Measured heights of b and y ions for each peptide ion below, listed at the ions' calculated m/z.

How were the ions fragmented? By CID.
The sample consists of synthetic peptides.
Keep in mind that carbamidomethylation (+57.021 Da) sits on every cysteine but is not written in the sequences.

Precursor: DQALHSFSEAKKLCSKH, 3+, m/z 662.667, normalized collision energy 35
[
1. m/z 244.09 abundance 5 ann b2
2. m/z 266.12 abundance 1 ann y4^2+
3. m/z 283.14 abundance 1 ann b5^2+
4. m/z 284.17 abundance 1 ann y2
5. m/z 315.13 abundance 7 ann b3
6. m/z 371.20 abundance 2 ann y3
7. m/z 386.71 abundance 1 ann y6^2+
8. m/z 400.19 abundance 1 ann b7^2+
9. m/z 428.21 abundance 2 ann b4
10. m/z 443.71 abundance 1 ann b8^2+
11. m/z 486.28 abundance 6 ann y8^2+
12. m/z 508.23 abundance 2 ann b9^2+
13. m/z 531.23 abundance 3 ann y4
14. m/z 550.80 abundance 2 ann y9^2+
15. m/z 565.27 abundance 6 ann b5
16. m/z 594.31 abundance 7 ann y10^2+
17. m/z 607.79 abundance 3 ann b11^2+
18. m/z 644.32 abundance 41 ann y5
19. m/z 652.30 abundance 6 ann b6
20. m/z 671.84 abundance 1 ann b12^2+
21. m/z 711.36 abundance 14 ann y12^2+
22. m/z 772.41 abundance 4 ann y6
23. m/z 779.89 abundance 18 ann y13^2+
24. m/z 799.37 abundance 2 ann b7
25. m/z 808.40 abundance 7 ann b14^2+
26. m/z 836.44 abundance 14 ann y14^2+
27. m/z 851.91 abundance 3 ann b15^2+
28. m/z 871.95 abundance 24 ann y15^2+
29. m/z 886.41 abundance 2 ann b8
30. m/z 900.51 abundance 2 ann y7
31. m/z 915.96 abundance 100 ann b16^2+
32. m/z 971.55 abundance 1 ann y8
33. m/z 1015.45 abundance 3 ann b9
34. m/z 1086.49 abundance 2 ann b10
35. m/z 1100.59 abundance 1 ann y9
36. m/z 1187.62 abundance 1 ann y10
37. m/z 1214.58 abundance 1 ann b11
38. m/z 1334.69 abundance 1 ann y11
39. m/z 1342.68 abundance 1 ann b12
40. m/z 1421.72 abundance 1 ann y12
41. m/z 1455.76 abundance 1 ann b13
42. m/z 1615.79 abundance 1 ann b14
43. m/z 1702.82 abundance 1 ann b15
]

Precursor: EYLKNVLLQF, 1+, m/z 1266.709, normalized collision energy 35
[
1. m/z 406.20 abundance 3 ann b3
2. m/z 407.23 abundance 1 ann y3
3. m/z 520.31 abundance 1 ann y4
4. m/z 534.29 abundance 4 ann b4
5. m/z 619.38 abundance 4 ann y5
6. m/z 648.34 abundance 7 ann b5
7. m/z 733.42 abundance 4 ann y6
8. m/z 747.40 abundance 28 ann b6
9. m/z 860.49 abundance 28 ann b7
10. m/z 861.52 abundance 16 ann y7
11. m/z 973.57 abundance 73 ann b8
12. m/z 974.60 abundance 13 ann y8
13. m/z 1101.63 abundance 100 ann b9
14. m/z 1137.67 abundance 3 ann y9
]

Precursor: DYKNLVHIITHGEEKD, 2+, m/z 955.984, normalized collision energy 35
[
1. m/z 391.18 abundance 4 ann y3
2. m/z 407.19 abundance 2 ann b3
3. m/z 492.27 abundance 2 ann b8^2+
4. m/z 520.22 abundance 2 ann y4
5. m/z 521.24 abundance 3 ann b4
6. m/z 521.26 abundance 3 ann y9^2+
7. m/z 577.25 abundance 12 ann y5
8. m/z 589.79 abundance 1 ann y10^2+
9. m/z 599.33 abundance 40 ann b10^2+
10. m/z 634.32 abundance 6 ann b5
11. m/z 639.33 abundance 10 ann y11^2+
12. m/z 696.38 abundance 1 ann b12^2+
13. m/z 714.31 abundance 18 ann y6
14. m/z 733.39 abundance 12 ann b6
15. m/z 752.89 abundance 7 ann y13^2+
16. m/z 760.90 abundance 6 ann b13^2+
17. m/z 815.35 abundance 25 ann y7
18. m/z 816.94 abundance 13 ann y14^2+
19. m/z 825.42 abundance 20 ann b14^2+
20. m/z 870.45 abundance 12 ann b7
21. m/z 889.47 abundance 74 ann b15^2+
22. m/z 898.47 abundance 100 ann y15^2+
23. m/z 928.44 abundance 25 ann y8
24. m/z 983.53 abundance 16 ann b8
25. m/z 1041.52 abundance 13 ann y9
26. m/z 1096.61 abundance 25 ann b9
27. m/z 1178.58 abundance 40 ann y10
28. m/z 1197.66 abundance 8 ann b10
29. m/z 1277.65 abundance 17 ann y11
30. m/z 1334.72 abundance 12 ann b11
31. m/z 1390.73 abundance 8 ann y12
32. m/z 1391.74 abundance 6 ann b12
33. m/z 1504.78 abundance 6 ann y13
34. m/z 1520.79 abundance 8 ann b13
35. m/z 1632.87 abundance 1 ann y14
36. m/z 1649.83 abundance 4 ann b14
]

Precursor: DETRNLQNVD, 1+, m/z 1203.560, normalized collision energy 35
[
1. m/z 475.21 abundance 1 ann y4
2. m/z 502.23 abundance 3 ann b4
3. m/z 588.30 abundance 1 ann y5
4. m/z 616.27 abundance 3 ann b5
5. m/z 729.35 abundance 2 ann b6
6. m/z 857.41 abundance 4 ann b7
7. m/z 858.44 abundance 4 ann y7
8. m/z 959.49 abundance 100 ann y8
9. m/z 971.45 abundance 17 ann b8
10. m/z 1070.52 abundance 62 ann b9
11. m/z 1088.53 abundance 93 ann y9
]